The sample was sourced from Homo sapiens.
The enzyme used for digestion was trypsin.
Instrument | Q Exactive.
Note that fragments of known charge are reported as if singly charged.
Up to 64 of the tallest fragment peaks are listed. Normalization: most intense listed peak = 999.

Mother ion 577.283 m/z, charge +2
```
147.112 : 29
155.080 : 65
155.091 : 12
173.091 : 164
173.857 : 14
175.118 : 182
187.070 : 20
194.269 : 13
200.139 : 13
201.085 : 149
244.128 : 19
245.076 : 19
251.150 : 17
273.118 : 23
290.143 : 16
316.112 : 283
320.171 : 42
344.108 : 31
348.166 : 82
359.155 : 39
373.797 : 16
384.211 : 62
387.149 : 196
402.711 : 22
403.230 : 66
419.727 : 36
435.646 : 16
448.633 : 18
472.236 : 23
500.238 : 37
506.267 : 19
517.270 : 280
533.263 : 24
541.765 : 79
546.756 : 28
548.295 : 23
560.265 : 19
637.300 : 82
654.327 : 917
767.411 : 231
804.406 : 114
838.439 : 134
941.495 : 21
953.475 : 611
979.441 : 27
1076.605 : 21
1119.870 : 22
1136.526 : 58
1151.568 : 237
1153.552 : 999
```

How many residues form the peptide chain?
It has 10 residues.

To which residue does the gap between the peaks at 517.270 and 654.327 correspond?
With a residue mass of 137.059, histidine (H) matches the gap of 137.057.

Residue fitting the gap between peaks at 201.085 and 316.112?
The difference is 115.027, which corresponds to aspartate (D), residue mass 115.027.

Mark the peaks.
* 1153.552 = p+
* 654.327 = y(5)+
* 953.475 = y(8)+
* 316.112 = b(3)+
* 517.270 = y(4)+
* 767.411 = y(6)+
* 387.149 = b(4)+
* 175.118 = y(1)+
* 173.091 = a(2)+
* 201.085 = b(2)+
* 838.439 = y(7)+
* 541.765 = y(9)++
* 403.230 = y(3)+
* 384.211 = y(6)++
* 359.155 = a(4)+
* 500.238 = b(5)+
* 419.727 = y(7)++
* 979.441 = b(9)+
* 472.236 = a(5)+
* 273.118 = y(2)-NH3+
* 187.070 = int(DA)
* 245.076 = int(ED)
* 251.150 = int(LH)
* 290.143 = y(2)+

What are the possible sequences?
AEDALHNLDR
Est. probability: 99%
Not ruled out: none found

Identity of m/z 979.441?
m/z 979.441 is due to b(9)+, that is, the first 9 residues (AEDALHNLD), charge 1+.

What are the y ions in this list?
y1, y2, y3, y4, y5, y6, y7, y8 and y9.

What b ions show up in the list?
b2, b3, b4, b5 and b9.

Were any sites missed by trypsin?
Zero missed sites.